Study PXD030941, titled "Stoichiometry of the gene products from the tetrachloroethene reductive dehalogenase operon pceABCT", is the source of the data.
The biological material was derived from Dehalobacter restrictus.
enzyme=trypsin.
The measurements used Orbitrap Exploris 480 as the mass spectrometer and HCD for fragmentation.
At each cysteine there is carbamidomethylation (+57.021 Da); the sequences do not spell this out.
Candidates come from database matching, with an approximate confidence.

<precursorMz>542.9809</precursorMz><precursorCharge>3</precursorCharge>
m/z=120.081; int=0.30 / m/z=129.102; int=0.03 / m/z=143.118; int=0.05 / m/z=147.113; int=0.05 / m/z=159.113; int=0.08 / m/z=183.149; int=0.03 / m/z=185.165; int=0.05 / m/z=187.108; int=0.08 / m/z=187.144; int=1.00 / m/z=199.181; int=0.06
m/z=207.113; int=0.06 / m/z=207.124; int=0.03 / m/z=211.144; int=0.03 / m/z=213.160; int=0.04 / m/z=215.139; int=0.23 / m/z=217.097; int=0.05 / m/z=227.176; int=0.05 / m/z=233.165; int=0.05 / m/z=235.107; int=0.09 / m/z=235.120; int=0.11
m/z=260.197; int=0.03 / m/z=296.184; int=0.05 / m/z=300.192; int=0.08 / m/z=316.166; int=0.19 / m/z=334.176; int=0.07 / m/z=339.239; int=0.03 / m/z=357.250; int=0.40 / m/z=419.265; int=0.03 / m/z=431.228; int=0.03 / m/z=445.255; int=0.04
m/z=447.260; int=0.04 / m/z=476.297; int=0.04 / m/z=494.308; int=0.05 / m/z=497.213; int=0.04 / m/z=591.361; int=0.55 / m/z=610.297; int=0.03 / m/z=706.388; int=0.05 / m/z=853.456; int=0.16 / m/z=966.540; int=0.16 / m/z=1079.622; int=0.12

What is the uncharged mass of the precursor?
First m/z − 1.00728, then × 3: 1625.921 Da.

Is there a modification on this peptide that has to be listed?
None to report.

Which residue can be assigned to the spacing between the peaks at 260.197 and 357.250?
Spacing 97.053 -> proline (P), residue mass 97.053.

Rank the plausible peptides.
TLFSVLLFDPHPLK
Match confidence: very high

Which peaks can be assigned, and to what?
imm F (120.081), y1-H2O (129.102), y1 (147.113), SV-CO internal (159.113), PL-CO internal (183.149), VL-CO internal (185.165), SV internal (187.108), a2 (187.144), LL-CO internal (199.181), FS-CO internal (207.113), PH-CO internal (207.124), PL internal (211.144), VL internal (213.160), b2 (215.139), FS-H2O internal (217.097), LL internal (227.176), FS internal (235.107), PH internal (235.120), y2 (260.197), y5++ (296.184), SVL internal (300.192), FSV-H2O internal (316.166), FSV internal (334.176), y3-H2O (339.239), y3 (357.250), b4-H2O (431.228), PHPL internal (445.255), LFSV internal (447.260), y4-H2O (476.297), y4 (494.308), FDPH internal (497.213), y5 (591.361), y6 (706.388), y7 (853.456), y8 (966.540), y9 (1079.622)